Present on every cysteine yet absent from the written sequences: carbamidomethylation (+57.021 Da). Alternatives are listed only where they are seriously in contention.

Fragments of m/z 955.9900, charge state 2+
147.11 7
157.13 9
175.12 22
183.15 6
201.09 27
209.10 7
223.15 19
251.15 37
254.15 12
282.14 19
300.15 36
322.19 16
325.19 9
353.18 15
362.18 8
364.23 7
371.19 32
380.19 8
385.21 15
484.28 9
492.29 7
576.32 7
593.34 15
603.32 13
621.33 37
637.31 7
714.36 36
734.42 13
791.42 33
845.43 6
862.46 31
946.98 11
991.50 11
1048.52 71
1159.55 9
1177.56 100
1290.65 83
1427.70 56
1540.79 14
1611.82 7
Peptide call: EAVALHLEGEAPAMFGLR, confident, 99%
Modifications: none | Precursor mass error: -3.4 ppm | Intensity explained: 92% | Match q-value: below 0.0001 | Measured neutral mass: 1909.965 Da | Residues the ladder does not order: E1-A2, P12-M14, F15-L17
Assignments: 175.12 y1, 492.29 y4, 791.42 y7, 862.46 y8, 991.50 y9, 1048.52 y10, 1177.56 y11, 1290.65 y12, 1427.70 y13, 714.36 y13^2+, 1540.79 y14, 1611.82 y15, 201.09 b2, 300.15 b3, 371.19 b4, 484.28 b5, 621.33 b6, 734.42 b7, 845.43 y8-NH3, 1159.55 y11-H2O, 637.31 y12-NH3^2+, 282.14 b3-H2O, 353.18 b4-H2O, 603.32 b6-H2O, 593.34 a6, 946.98 parent-H2O^2+, 223.15 internal LH-CO, 251.15 internal LH, 322.19 internal ALH, 362.18 internal HLE-H2O, 364.23 internal LHL, 380.19 internal HLE

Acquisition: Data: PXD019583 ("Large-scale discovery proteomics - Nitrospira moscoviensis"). The specimen is from Nitrospira moscoviensis. Recorded for this sample: run type: fraction series; strain: M-1; genome: NZ_CP011801.1; material: cells; medium: NOB mineral salts medium with nitrite; setting: membrane bioreactor, steady state; extract: soluble protein fraction, high pH reversed-phase fractionated; fraction: high pH fraction 6. The proteins underwent trypsin digestion. Spectrometer: Q Exactive.